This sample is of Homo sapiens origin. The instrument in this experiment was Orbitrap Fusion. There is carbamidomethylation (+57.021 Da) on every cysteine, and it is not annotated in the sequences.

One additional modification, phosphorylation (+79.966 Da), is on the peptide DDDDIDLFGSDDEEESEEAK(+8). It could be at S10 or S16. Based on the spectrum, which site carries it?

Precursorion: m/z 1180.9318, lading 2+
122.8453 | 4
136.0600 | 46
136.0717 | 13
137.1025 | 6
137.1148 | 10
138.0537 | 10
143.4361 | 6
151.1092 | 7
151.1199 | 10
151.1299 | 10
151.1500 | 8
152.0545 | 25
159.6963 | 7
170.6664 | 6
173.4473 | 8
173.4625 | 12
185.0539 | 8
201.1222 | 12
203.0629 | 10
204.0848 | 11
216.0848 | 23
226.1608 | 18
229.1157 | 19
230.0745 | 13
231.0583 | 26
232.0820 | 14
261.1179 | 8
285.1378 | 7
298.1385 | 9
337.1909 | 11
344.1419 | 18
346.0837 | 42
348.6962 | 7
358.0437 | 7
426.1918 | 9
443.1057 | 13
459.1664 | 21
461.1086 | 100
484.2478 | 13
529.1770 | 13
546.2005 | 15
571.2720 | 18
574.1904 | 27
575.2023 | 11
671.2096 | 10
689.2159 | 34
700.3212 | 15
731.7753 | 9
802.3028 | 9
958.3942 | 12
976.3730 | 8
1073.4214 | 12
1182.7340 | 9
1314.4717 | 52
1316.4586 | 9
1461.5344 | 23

The position is S10, as in DDDDIDLFGS(ph)DDEEESEEAK(+8). Localization to S10 is in line with y5+ at 571.2720, y6+ at 700.3212 and y8+ at 958.3942; localization to S16 is not.

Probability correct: 0.99
Fragment annotation:
b4+ 461.1086
b3+ 346.0837
b6+ 689.2159
b5+ 574.1904
b2+ 231.0583
int DDDI 459.1664
int DI 229.1157
y5+ 571.2720
y2+ 226.1608
int DDI 344.1419
y6+ 700.3212
a5+ 546.2005
y4+ 484.2478
y8+ 958.3942
y9+ 1073.4214
int DI-CO 201.1222
b5+ isotope 575.2023
y3-H2O+ 337.1909
a2+ 203.0629
y1-H2O+ 137.1148
b6-H2O+ 671.2096
b7+ 802.3028